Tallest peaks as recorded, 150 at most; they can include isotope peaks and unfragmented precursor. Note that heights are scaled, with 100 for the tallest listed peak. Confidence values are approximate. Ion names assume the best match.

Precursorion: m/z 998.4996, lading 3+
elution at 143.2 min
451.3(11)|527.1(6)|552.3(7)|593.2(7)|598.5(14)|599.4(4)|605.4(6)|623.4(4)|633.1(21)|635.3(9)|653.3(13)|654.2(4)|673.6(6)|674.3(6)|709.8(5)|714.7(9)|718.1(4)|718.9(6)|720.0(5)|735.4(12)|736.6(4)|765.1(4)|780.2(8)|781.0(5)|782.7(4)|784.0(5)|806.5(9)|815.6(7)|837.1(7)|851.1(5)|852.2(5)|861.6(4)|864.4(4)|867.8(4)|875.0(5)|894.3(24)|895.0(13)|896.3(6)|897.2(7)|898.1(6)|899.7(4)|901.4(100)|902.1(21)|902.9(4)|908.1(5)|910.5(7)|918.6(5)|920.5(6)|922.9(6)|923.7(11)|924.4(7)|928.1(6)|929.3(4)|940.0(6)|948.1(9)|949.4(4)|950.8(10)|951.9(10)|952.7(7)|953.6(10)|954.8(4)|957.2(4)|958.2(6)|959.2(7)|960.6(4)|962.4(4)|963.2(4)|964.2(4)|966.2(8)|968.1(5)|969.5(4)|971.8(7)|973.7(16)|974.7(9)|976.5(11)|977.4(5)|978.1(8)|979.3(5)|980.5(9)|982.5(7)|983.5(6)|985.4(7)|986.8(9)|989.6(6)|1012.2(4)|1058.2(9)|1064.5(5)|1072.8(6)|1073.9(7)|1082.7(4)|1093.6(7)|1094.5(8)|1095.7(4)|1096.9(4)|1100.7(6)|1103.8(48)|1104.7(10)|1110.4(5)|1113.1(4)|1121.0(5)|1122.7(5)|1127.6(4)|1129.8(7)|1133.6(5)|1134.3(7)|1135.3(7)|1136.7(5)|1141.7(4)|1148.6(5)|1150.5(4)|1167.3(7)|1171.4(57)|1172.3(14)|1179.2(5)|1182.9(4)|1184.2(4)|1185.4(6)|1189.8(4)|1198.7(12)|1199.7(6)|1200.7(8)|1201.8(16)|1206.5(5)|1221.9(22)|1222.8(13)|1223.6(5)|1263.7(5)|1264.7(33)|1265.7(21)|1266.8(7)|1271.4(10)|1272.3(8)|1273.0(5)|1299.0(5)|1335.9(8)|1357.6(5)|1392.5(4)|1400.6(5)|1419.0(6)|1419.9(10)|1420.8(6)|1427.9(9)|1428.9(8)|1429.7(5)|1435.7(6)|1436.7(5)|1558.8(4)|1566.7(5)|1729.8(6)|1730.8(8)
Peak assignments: 451.3 [y1] | 552.3 [b5] | 598.5 [y2] | 599.4 [y2 M+1] | 633.1 [y8 2+] | 635.3 [b6-H2O] | 653.3 [b6] | 654.2 [b6 M+1] | 714.7 [y9 2+] | 735.4 [y3] | 780.2 [y10 2+] | 806.5 [y4] | 953.6 [y5] | 954.8 [y5 M+1] | 976.5 [b9-H2O] | 977.4 [b9-H2O M+1] | 1058.2 [y16 2+] | 1093.6 [b10] | 1171.4 [y18 2+] | 1198.7 [b22 2+] | 1206.5 [b11] | 1221.9 [y19 2+] | 1264.7 [y8] | 1265.7 [y8 M+1] | 1271.4 [y20 2+] | 1419.9 [y23-H2O 2+] | 1427.9 [y9] | 1435.7 [b14] | 1436.7 [b14 M+1] | 1558.8 [y10] | 1566.7 [b15] | 1729.8 [b16] | 1730.8 [b16 M+1]
Peptide candidates:
#1 HGEEVTPEDVLSAAMYPDVFAHFK(+304.21): 99%
PTMs: a TMTpro tag on K24 | Elemental formula: C130[13C]7H202N30[15N]2O41S | Monoisotopic mass: 2992.4601 Da | Precursor mass error: +5.6 ppm | Intensity explained: 30% | Backbone bonds with an ion: 14 of 23 | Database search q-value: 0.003 | Protein's organism: Homo sapiens | Neutral mass: 2992.477 Da | Order taken from the database: H1-E4, P7-E8, D9-V10, S12-A14, P17-V19

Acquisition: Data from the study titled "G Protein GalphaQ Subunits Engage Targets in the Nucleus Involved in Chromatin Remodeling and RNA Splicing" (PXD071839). The biological source of the sample is Homo sapiens. Experimental condition: strain: HEK293A; material: cells; extract: streptavidin pulldown of biotinylated proteins; multiplexed conditions: Galphaq(Q209L)-TurboID, Galphaq(wild type)-TurboID, TurboID-CaaX control. Proteins were proteolysed with trypsin. Mass spectrometer Orbitrap Fusion, fragmentation CID. Fragment m/z values are accurate only to about 0.5.